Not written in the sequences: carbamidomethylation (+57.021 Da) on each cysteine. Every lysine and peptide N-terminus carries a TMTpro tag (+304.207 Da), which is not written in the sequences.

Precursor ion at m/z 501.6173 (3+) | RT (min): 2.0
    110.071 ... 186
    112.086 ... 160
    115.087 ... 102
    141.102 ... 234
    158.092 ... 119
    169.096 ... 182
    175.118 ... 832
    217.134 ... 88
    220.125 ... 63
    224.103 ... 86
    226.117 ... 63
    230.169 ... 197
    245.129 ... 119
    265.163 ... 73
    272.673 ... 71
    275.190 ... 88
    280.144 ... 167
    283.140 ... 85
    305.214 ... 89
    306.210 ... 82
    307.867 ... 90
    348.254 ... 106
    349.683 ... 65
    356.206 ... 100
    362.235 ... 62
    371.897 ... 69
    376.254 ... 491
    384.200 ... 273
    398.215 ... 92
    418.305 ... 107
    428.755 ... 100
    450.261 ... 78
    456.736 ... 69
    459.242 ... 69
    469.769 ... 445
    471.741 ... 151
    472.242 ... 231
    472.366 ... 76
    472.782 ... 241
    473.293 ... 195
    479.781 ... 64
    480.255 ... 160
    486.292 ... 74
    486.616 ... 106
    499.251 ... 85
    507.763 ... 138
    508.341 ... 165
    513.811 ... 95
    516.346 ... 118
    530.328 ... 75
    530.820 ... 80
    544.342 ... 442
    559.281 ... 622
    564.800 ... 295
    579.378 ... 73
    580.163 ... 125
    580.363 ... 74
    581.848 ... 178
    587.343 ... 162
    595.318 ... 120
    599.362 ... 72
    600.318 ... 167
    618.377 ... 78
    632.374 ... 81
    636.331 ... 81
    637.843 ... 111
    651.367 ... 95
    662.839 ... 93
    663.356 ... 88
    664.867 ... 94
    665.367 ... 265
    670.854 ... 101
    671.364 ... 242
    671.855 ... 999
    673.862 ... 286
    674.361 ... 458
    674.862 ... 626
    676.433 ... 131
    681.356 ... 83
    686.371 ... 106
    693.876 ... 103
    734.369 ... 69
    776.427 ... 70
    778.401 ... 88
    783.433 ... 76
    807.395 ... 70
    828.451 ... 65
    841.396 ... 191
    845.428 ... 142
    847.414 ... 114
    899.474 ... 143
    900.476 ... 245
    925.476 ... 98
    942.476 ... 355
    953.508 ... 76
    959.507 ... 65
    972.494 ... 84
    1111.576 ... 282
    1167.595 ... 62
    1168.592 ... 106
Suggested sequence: APAPFRPASER
Est. probability: 90%
Mods: only the fixed ones
Elemental formula: C61[13C]7H108N18[15N]2O18
Calculated mass: 1501.8326 Da
Error: -1.7 ppm
Intensity explained: 27%
Organism: Homo sapiens
Precursor neutral mass: 1501.830 Da
Stretches of unproven order: P2-A3, P4-R6, P7-E10
Fragment ions: {"175.118": "y1", "559.281": "y5", "280.144": "y5++", "959.507": "y8", "480.255": "y8++", "376.254": "b1", "544.342": "b3", "472.782": "b6++", "664.867": "b10++", "158.092": "y1-NH3", "349.683": "y6-NH3++", "845.428": "y7-NH3", "942.476": "y8-NH3", "471.741": "y8-NH3++", "348.254": "a1", "516.346": "a3", "112.086": "R-NH3 immonium", "305.214": "whole tag"}

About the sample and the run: organism=Homo sapiens. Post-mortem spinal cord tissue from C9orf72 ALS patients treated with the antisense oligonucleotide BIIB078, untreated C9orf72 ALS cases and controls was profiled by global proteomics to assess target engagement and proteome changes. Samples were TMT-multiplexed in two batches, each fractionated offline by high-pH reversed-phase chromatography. Sample conditions: run type: fraction series; material: spinal cord tissue; extract: high-pH reversed-phase peptide fraction; fraction: 87. Proteins were cut into peptides with trypsin. For these measurements the instrument was Orbitrap Astral and fragmentation was done by HCD.